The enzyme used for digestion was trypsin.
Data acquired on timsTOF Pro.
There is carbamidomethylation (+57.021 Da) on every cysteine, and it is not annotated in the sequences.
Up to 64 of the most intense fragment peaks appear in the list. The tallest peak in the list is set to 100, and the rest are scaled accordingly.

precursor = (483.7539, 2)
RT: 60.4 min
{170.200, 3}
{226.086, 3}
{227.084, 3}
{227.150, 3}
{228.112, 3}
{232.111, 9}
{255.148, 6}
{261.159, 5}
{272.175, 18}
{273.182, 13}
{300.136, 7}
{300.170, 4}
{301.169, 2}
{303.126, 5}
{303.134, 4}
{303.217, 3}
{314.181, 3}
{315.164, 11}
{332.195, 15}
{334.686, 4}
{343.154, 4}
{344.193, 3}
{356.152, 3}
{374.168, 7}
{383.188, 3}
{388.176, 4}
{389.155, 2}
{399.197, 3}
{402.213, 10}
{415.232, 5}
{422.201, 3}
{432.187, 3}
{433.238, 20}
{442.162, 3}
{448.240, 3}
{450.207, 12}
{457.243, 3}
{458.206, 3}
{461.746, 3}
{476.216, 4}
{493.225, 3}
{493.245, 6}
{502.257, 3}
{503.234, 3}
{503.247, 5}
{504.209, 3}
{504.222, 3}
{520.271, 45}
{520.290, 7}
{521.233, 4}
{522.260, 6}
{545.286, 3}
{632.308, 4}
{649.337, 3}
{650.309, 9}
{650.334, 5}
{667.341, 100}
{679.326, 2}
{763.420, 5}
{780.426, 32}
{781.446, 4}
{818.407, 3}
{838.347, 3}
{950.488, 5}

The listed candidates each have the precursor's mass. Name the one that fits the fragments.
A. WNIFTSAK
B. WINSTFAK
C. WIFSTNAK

Choose C, WIFSTNAK.

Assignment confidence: very strong, 99%
Explained peaks: y3 +NAK = 332.195, y4 +T = 433.238, y5 +S = 520.271, y6 +F = 667.341, y7 +I = 780.426, b2 +WI = 300.170, y3-H2O = 314.181, y3-NH3 = 315.164, y4-H2O = 415.232, y5-H2O = 502.257, y5-NH3 = 503.247, y6-H2O = 649.337, y6-NH3 = 650.309, a2 = 272.175, int(IF) = 261.159, int(STNA) = 374.168